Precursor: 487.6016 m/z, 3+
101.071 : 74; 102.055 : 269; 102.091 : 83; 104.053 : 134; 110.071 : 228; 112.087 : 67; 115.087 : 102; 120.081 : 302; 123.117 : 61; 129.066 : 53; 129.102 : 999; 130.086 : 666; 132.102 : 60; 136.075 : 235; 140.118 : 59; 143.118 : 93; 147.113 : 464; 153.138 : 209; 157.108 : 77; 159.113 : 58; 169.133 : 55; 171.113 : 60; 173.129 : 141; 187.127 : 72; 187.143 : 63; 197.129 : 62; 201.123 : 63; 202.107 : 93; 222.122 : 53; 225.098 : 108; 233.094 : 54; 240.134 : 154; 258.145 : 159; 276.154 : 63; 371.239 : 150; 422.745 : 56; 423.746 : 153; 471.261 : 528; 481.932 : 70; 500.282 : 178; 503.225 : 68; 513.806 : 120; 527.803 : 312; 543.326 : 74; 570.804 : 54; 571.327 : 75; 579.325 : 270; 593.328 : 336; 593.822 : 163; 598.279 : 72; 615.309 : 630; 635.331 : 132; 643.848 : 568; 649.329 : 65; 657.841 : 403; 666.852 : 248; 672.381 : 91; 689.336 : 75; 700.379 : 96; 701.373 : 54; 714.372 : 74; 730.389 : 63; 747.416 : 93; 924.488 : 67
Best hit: RTLEDVARIMEK
Posterior probability: 0.99
Modifications: none
Chemical formula: C61H109N19O20S
Backbone bonds with an ion: 8 of 11
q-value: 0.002
Source protein: Coiled-coil domain-containing protein 8 (CCDC8, Q9H0W5)
Protein positions: 50-61
Taxon: Homo sapiens
Measured neutral mass: 1459.783 Da
Residues the ladder does not order: R1-L3, A7-R8
Ions assigned: imm(E) 102.055 | imm(M) 104.053 | imm(R-NH3) 112.087 | y_1-H2O 129.102 | y_1-NH3 130.086 | VA-CO internal 143.118 | y_1 147.113 | VA internal 171.113 | y_2-H2O 258.145 | y_2 276.154 | b_3 371.239 | y_7++ 423.746 | b_8++ 471.261 | b_4 500.282 | b_9++ 527.803 | b_10++ 593.328 | b_10++ isotope 593.822 | b_5-NH3 598.279 | b_5 615.309 | b_11-NH3++ 649.329 | b_11++ 657.841 | b_6 714.372 | y_6-NH3 730.389 | y_6 747.416 | b_8-NH3 924.488

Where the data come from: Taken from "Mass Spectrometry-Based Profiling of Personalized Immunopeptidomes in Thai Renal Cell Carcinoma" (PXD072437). Species: Homo sapiens. Conditions of this sample: material: kidney tumour tissue; clinical group: renal cell carcinoma; extract: HLA class I immunopeptides (W6/32 immunoprecipitation); fraction: 4. Sample preparation did not include digestion with a protease. The mass spectrometer was Q Exactive HF.